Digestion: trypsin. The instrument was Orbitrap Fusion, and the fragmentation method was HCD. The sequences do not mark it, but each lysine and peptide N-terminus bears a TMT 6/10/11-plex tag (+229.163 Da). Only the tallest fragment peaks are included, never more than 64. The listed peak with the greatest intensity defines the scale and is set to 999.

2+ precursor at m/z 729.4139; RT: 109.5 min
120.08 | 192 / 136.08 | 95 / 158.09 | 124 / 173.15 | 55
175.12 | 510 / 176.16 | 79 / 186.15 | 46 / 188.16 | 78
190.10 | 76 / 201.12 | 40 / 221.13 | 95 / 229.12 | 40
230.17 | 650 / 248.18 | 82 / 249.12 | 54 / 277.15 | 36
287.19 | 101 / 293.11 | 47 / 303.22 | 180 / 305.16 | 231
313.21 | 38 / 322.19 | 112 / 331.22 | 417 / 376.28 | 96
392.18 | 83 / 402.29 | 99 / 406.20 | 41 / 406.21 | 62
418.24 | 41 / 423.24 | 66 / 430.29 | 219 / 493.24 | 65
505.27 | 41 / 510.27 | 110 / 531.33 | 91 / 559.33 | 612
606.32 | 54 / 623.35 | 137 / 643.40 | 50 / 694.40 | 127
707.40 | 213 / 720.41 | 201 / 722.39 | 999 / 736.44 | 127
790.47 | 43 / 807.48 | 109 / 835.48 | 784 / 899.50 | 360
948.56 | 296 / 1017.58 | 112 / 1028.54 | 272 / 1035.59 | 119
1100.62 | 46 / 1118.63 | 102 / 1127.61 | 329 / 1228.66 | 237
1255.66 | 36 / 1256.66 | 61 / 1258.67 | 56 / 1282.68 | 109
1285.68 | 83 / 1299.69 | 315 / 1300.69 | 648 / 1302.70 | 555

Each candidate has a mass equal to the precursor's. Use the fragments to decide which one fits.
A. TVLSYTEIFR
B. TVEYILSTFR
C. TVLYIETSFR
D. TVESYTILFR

B. How many b and y ions match? 6 for A, 16 for B, 8 for C and 8 for D.

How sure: near certain, 99%
Identified fragments:
120.08: imm. F
136.08: imm. Y
158.09: y(1)-NH3
175.12: y(1)
201.12: int. LS
221.13: int. TF-CO
229.12: int. VE
230.17: tag ion
249.12: int. TF
277.15: int. YI
293.11: int. EY
303.22: a(1)
305.16: y(2)-NH3
322.19: y(2)
331.22: b(1)
392.18: int. VEY
402.29: a(2)
406.20: int. EYI
406.21: y(3)-NH3
423.24: y(3)
430.29: b(2)
493.24: y(4)-NH3
505.27: int. VEYI
510.27: y(4)
531.33: a(3)
559.33: b(3)
606.32: y(5)-NH3
623.35: y(5)
694.40: a(4)
720.41: prec-H2O++
722.39: b(4)
736.44: y(6)
807.48: a(5)
835.48: b(5)
899.50: y(7)
948.56: b(6)
1017.58: b(7)-H2O
1028.54: y(8)
1035.59: b(7)
1118.63: b(8)-H2O
1127.61: y(9)